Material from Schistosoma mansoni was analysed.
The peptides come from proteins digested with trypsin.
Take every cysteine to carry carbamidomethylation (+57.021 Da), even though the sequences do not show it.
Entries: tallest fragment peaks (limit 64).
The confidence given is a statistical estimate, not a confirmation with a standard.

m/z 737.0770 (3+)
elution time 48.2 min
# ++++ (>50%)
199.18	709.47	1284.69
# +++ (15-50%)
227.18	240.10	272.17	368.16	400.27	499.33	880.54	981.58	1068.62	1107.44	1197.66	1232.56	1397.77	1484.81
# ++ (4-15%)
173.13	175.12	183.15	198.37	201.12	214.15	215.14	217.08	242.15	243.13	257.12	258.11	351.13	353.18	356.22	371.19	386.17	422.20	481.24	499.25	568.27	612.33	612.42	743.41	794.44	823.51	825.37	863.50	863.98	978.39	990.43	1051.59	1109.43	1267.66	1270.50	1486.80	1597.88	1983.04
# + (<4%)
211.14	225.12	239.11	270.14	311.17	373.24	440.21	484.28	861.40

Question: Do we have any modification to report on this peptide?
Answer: No, there is none to report.

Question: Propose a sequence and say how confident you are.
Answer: ILEQQLSISESTGNPIVKPR
Confidence: 0.99

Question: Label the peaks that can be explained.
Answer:
173.13  int(LS-CO)
175.12  y(1)
183.15  int(PI-CO)
199.18  a(2)
201.12  int(LS)
211.14  int(PI)
214.15  int(QL-CO)
215.14  int(LE-CO)
217.08  int(SE)
225.12  int(LE-H2O)
227.18  b(2)
240.10  int(EQ-H2O)
242.15  int(QL)
243.13  int(LE)
257.12  int(QQ)
258.11  int(EQ)
272.17  y(2)
353.18  int(LEQ-H2O)
356.22  b(3)
368.16  int(EQQ-H2O)
371.19  int(LEQ)
386.17  int(EQQ)
400.27  y(3)
484.28  b(4)
499.25  int(LEQQ)
499.33  y(4)
612.33  b(5)
612.42  y(5)
709.47  y(6)
794.44  b(7)-H2O
823.51  y(7)
880.54  y(8)
981.58  y(9)
1051.59  y(10)-NH3
1068.62  y(10)
1197.66  y(11)
1267.66  y(12)-NH3
1284.69  y(12)
1397.77  y(13)
1484.81  y(14)
1597.88  y(15)
1983.04  y(18)

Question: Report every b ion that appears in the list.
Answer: b2, b3, b4 and b5.

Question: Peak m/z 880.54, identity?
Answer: Ion: y(8). m/z: 880.54. Corresponds to the last 8 residues (GNPIVKPR), charge 1+.